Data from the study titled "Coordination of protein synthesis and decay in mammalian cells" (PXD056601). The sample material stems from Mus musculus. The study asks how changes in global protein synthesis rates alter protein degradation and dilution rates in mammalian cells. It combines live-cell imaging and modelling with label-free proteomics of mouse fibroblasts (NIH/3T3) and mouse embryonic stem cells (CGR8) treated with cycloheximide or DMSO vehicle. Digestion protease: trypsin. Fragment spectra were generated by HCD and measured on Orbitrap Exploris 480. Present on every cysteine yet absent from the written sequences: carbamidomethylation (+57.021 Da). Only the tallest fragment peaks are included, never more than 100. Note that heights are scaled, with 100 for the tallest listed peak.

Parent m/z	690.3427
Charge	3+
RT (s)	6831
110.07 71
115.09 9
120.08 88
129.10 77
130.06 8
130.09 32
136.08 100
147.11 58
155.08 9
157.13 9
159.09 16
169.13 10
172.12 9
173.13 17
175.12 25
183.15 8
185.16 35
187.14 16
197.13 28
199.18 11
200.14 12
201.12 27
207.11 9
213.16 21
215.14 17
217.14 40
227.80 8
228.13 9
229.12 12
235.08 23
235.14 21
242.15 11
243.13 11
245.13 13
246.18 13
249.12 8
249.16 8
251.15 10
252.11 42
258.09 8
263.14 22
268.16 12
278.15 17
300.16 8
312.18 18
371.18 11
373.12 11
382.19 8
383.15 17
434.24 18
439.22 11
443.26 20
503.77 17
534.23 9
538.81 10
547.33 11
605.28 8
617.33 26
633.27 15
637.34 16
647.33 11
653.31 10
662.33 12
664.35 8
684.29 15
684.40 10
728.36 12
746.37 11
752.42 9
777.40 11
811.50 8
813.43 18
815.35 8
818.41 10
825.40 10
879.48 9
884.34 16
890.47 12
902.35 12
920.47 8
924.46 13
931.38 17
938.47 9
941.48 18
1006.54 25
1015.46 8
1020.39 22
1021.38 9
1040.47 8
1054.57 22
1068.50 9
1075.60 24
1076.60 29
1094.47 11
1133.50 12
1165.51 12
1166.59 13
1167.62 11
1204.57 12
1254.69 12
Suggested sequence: NHMGPFMSILQEHIGVMK
Probability: 99%
PTMs: none; Elemental formula: C91H145N25O24S3; Matched intensity: 34%; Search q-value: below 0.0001; Species: Mus musculus; Residues whose order the peaks leave open: N1-H2, G4-F6, G15-V16
Labelled peaks:
110.07	imm. H
120.08	imm. F
129.10	y1-H2O
130.09	y1-NH3
147.11	y1
235.08	b2-NH3
252.11	b2
278.15	y2
383.15	b3
434.24	y4
547.33	y5
684.29	b6
684.40	y6
813.43	y7
815.35	b7
884.34	b8-H2O
902.35	b8
924.46	y8-NH3
941.48	y8
1015.46	b9
1054.57	y9
1254.69	y11